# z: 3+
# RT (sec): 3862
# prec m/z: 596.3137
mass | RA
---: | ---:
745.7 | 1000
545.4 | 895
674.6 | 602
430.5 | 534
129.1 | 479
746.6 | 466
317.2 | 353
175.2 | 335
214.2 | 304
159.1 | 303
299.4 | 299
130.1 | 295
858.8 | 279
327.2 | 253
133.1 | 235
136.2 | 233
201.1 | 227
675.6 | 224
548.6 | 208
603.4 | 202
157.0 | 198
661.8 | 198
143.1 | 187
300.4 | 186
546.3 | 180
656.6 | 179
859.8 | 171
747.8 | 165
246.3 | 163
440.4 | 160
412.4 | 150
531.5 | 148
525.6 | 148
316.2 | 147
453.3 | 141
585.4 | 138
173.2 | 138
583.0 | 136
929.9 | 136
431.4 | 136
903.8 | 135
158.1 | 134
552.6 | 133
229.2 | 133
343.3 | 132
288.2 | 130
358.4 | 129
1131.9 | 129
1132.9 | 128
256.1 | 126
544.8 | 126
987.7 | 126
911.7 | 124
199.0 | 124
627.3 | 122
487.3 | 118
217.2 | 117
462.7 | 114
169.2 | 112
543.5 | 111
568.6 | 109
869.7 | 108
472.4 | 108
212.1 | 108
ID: GVGIISEGSEIAEDIAAR
Estimated probability: 99%
Modified residues: none
Elemental formula: C75H127N21O29
Monoisotopic mass: 1785.9109 Da
Explained intensity: 49%
Cleavages seen: 10 of 17
Source protein: Sodium/potassium-transporting ATPase subunit alpha (ATP1A4, A0A344X2S4)
Measured neutral mass: 1785.919 Da
Residues whose order the peaks leave open: G1-G3, S6-S9, E10-I11, A12-E13
Fragment ions:
mz,ion
175.2,y_1
246.3,y_2
317.2,y_3
159.1,y_3++
430.5,y_4
545.4,y_5
745.7,y_7
987.7,y_9
214.2,b_3
327.2,b_4
440.4,b_5
229.2,y_2-NH3
548.6,b_12-H2O++
129.1,a_2
412.4,y_4-H2O or a_5
674.6,y_6 or y_13++
431.4,y_4 isotope
546.3,y_5 isotope
746.6,y_7 isotope

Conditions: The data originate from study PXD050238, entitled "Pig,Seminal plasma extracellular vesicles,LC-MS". Sample: Sus scrofa domesticus. Experimental condition: strain: Yorkshire; material: seminal plasma extracellular vesicles; extract: ultracentrifugation-isolated vesicles, urea lysis, FASP trypsin digest. The proteins had been digested by trypsin. Instrument used: Orbitrap Fusion. Fragmentation used: HCD. MS2 resolution: low (0.5 m/z tolerance).